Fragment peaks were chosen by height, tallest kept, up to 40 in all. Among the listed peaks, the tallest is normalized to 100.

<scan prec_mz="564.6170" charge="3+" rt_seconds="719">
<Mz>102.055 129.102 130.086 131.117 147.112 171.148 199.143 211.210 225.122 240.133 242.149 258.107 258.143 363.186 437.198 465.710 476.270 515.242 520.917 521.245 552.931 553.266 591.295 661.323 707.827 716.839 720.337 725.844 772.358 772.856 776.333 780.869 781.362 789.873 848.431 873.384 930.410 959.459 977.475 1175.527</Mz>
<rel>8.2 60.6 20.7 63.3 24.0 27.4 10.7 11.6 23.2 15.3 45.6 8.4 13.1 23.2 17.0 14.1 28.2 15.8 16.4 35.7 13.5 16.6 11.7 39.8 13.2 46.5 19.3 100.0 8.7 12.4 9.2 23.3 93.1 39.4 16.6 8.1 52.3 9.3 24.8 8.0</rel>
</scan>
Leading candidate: LQESEKEKEDLSEK (confidence 0.99)
Modifications: none | Formula: C70H118N18O30 | Precursor error: +1.8 ppm | Bonds covered: 10 of 13 | Precursor neutral mass: 1690.829 Da | Order taken from the database: S4-K6, S12-E13
Marked peaks: Imm-E at 102.055; y1-18 at 129.102; y1-17 at 130.086; y1 at 147.112; b2-17 at 225.122; b2 at 242.149; int QE at 258.107; y2-18 at 258.143; y3 at 363.186; y4 at 476.270; y5 at 591.295; y11(2+) at 661.323; y12-18(2+) at 716.839; y6 at 720.337; y12(2+) at 725.844; y13-18(2+) at 780.869; y13-17(2+) at 781.362; y13(2+) at 789.873; y7 at 848.431; y8-18 at 959.459; y8 at 977.475

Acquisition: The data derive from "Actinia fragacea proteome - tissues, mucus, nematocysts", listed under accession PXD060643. Source organism: Actinia fragacea. The sample: extract: SDT buffer protein extract, trypsin digest. Protein digestion was performed with trypsin. The mass spectrometer was Q Exactive HF.